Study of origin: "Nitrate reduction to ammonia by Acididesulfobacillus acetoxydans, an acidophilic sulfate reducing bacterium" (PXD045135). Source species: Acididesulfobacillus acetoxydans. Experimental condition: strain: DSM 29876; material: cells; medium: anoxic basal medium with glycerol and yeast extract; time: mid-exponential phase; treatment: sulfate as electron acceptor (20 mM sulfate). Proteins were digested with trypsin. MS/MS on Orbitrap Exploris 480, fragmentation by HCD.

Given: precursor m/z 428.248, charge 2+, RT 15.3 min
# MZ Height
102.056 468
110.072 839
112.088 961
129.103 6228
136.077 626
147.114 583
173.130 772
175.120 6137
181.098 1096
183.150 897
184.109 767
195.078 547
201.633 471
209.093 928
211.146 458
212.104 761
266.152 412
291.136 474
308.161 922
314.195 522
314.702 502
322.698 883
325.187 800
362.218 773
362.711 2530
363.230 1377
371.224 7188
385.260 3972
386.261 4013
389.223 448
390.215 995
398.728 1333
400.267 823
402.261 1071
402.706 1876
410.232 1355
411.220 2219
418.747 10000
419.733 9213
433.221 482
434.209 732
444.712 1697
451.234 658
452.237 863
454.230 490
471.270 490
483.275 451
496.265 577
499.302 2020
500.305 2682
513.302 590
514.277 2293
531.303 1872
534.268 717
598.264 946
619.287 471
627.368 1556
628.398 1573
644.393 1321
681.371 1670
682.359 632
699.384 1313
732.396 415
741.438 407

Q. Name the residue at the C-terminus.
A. Arginine (R).

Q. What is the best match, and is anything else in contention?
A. NPLEARR - 0.95

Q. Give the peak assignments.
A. 102.056 [imm(E)] | 112.088 [imm(R-NH3)] | 175.120 [y1] | 183.150 [int(PL-CO)] | 184.109 [a2] | 195.078 [b2-NH3] | 211.146 [int(PL)] | 212.104 [b2] | 266.152 [y4^2] | 308.161 [b3-NH3] | 314.195 [y2-NH3] | 322.698 [y5^2] | 325.187 [b3] | 362.218 [y6-H2O^2] | 362.711 [y6-NH3^2] | 371.224 [y6^2] | 402.261 [y3] | 419.733 [p-NH3^2] | 454.230 [b4] | 513.302 [y4-H2O] | 514.277 [y4-NH3] | 531.303 [y4] | 627.368 [y5-NH3] | 644.393 [y5] | 681.371 [b6] | 741.438 [y6]

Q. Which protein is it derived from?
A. short-chain-enoyl-CoA hydratase (DEACI_2589, A0A8S0W3R2), residues 76 to 82.

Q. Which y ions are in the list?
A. y1, y3, y4, y5 and y6.